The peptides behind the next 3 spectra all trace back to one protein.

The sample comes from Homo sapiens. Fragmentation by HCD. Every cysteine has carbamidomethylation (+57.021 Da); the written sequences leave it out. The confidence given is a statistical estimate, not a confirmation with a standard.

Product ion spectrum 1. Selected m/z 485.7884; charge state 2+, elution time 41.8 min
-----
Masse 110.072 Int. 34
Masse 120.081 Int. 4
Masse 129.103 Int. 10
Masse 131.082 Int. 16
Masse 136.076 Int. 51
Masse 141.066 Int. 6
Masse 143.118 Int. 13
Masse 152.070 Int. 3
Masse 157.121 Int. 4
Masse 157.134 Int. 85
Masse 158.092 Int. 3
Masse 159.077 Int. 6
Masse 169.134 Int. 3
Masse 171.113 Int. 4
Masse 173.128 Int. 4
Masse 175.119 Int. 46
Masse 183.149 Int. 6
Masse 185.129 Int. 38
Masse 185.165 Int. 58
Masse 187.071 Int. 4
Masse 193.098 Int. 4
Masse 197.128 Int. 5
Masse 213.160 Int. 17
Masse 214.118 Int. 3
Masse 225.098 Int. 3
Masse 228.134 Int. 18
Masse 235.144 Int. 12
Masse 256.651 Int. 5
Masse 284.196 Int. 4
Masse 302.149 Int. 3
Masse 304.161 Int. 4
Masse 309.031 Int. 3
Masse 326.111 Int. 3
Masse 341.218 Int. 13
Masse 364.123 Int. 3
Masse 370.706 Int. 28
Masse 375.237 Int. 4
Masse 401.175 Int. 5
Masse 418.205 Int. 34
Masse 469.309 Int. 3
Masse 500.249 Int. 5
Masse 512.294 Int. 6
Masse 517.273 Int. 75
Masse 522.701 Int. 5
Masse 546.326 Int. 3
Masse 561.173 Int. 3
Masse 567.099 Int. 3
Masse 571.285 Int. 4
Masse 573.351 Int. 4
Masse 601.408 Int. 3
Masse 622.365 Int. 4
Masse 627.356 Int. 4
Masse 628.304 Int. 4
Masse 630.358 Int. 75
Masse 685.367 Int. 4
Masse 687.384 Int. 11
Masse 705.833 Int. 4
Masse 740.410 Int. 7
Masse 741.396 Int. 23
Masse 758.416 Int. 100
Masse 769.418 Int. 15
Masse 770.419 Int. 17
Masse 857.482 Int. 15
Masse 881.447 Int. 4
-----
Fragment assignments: 175.119 = y(1) +R; 304.161 = y(2) +E; 418.205 = y(3) +N; 517.273 = y(4) +V; 630.358 = y(5) +L; 758.416 = y(6) +Q; 857.482 = y(7) +V; 213.160 = b(2) +IV; 341.218 = b(3) +Q; 158.092 = y(1)-17; 401.175 = y(3)-17; 500.249 = y(4)-17; 740.410 = y(6)-18; 741.396 = y(6)-17; 370.706 = y(6)-18^2; 185.165 = a(2); 214.118 = internal-VN; 228.134 = internal-VQ
First choice: IVQLVNER
Probability: 99%

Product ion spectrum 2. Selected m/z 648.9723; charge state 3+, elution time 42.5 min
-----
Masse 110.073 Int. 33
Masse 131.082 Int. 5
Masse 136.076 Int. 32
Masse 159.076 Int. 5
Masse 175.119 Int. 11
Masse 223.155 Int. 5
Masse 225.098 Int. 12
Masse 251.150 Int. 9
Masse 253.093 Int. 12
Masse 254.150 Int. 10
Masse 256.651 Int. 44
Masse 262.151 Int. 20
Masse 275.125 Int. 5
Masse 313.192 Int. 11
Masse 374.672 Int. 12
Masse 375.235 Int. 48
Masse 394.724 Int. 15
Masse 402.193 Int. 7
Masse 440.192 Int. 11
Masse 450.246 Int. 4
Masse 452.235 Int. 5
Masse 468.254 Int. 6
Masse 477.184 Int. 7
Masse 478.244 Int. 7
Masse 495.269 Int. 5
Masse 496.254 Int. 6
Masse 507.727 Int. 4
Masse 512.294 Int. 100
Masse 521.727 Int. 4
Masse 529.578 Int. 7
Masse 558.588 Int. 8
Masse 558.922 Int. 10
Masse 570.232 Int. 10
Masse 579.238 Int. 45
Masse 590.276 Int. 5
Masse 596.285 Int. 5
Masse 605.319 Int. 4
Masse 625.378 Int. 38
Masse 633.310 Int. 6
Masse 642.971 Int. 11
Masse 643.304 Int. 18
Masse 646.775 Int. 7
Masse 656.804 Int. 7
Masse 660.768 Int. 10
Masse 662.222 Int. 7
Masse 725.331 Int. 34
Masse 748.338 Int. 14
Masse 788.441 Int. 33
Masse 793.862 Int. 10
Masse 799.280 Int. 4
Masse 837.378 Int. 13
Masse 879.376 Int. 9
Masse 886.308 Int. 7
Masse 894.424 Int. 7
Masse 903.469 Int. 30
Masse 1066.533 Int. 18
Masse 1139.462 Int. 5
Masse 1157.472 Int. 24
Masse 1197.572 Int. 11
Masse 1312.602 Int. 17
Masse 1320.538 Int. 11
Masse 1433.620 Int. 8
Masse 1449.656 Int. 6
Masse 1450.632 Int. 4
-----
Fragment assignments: 175.119 = y(1) +R; 262.151 = y(2) +S; 375.235 = y(3) +L; 512.294 = y(4) +H; 256.651 = y(4)^2; 625.378 = y(5) +L; 313.192 = y(5)^2; 788.441 = y(6) +Y; 394.724 = y(6)^2; 903.469 = y(7) +D; 452.235 = y(7)^2; 1066.533 = y(8) +Y; 1197.572 = y(9) +M; 1312.602 = y(10) +D; 656.804 = y(10)^2; 1449.656 = y(11) +H; 725.331 = y(11)^2; 793.862 = y(12)^2 +H; 837.378 = y(13)^2 +S; 558.588 = y(13)^3; 596.285 = y(14)^3 +I; 159.076 = b(2) +GT; 496.254 = b(5) +ISH; 633.310 = b(6) +H; 748.338 = b(7) +D; 374.672 = b(7)^2; 879.376 = b(8) +M; 440.192 = b(8)^2; 521.727 = b(9)^2 +Y; 1157.472 = b(10) +D; 579.238 = b(10)^2; 1320.538 = b(11) +Y; 660.768 = b(11)^2; 1433.620 = b(12) +L; 495.269 = y(4)-17; 254.150 = b(3)-18; 478.244 = b(5)-18; 1139.462 = b(10)-18; 570.232 = b(10)-18^2; 131.082 = a(2); 468.254 = a(5); 605.319 = a(6); 642.971 = prec-18^3; 223.155 = internal-LH-28; 225.098 = internal-SH; 251.150 = internal-LH; 253.093 = internal-HD; 275.125 = internal-HH; 477.184 = internal-SHHD; 110.073 = imm. H; 136.076 = imm. Y; 558.922 = y(13)^3 13C; 643.304 = prec-18^3 13C
First choice: GTISHHDMYDYLHLSR
Probability: 99%

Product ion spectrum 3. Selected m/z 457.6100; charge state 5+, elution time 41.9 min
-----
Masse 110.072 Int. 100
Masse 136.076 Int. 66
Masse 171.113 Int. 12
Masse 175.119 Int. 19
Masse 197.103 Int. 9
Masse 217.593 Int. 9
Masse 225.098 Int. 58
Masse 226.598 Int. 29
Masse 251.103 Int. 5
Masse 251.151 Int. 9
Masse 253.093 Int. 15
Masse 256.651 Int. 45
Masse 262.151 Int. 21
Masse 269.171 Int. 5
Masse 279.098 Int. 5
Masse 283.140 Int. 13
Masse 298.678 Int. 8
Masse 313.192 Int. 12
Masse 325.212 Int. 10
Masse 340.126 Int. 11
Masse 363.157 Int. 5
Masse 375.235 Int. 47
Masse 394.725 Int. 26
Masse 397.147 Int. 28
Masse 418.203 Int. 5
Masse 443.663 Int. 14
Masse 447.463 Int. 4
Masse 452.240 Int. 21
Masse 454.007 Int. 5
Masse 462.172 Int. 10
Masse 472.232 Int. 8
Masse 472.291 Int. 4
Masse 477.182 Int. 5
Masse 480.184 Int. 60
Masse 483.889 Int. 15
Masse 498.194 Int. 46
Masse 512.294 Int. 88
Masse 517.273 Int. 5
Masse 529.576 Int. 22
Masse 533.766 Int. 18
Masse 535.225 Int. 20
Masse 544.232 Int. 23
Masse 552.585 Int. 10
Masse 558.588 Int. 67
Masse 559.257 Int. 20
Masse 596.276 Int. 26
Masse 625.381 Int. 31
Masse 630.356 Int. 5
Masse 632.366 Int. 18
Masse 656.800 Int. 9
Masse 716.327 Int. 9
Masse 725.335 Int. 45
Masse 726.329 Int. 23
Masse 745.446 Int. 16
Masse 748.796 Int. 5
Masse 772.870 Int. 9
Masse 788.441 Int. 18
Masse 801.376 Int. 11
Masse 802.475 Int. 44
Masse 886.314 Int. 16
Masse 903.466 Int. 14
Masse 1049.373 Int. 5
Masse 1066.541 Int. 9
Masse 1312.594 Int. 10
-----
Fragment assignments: 175.119 = y(1) +R; 262.151 = y(2) +S; 375.235 = y(3) +L; 512.294 = y(4) +H; 256.651 = y(4)^2; 625.381 = y(5) +L; 313.192 = y(5)^2; 788.441 = y(6) +Y; 394.725 = y(6)^2; 903.466 = y(7) +D; 452.240 = y(7)^2; 1066.541 = y(8) +Y; 533.766 = y(8)^2; 1312.594 = y(10) +DM; 656.800 = y(10)^2; 725.335 = y(11)^2 +H; 483.889 = y(11)^3; 529.576 = y(12)^3 +H; 558.588 = y(13)^3 +S; 596.276 = y(14)^3 +I; 716.327 = y(18)^3; 225.098 = b(2) +HS; 340.126 = b(3) +D; 397.147 = b(4) +G; 498.194 = b(5) +T; 544.232 = b(10)^2; 363.157 = b(10)^3; 748.796 = b(13)^2 +MYD; 480.184 = b(5)-18; 535.225 = b(10)-18^2; 197.103 = a(2); 454.007 = prec-18^5; 251.103 = internal-YD-28; 251.151 = internal-LH; 253.093 = internal-HD; 279.098 = internal-YD; 477.182 = internal-SHHD; 110.072 = imm. H; 136.076 = imm. Y
First choice: HSDGTISHHDMYDYLHLSR
Probability: 99%

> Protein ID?
Platelet-activating factor acetylhydrolase IB subunit alpha1 (PAFAH1B3, Q15102).

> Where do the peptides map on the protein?
IVQLVNER (120-127), HSDGTISHHDMYDYLHLSR (180-198), GTISHHDMYDYLHLSR (183-198).

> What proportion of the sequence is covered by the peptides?
27 of the 231 residues, or 12%.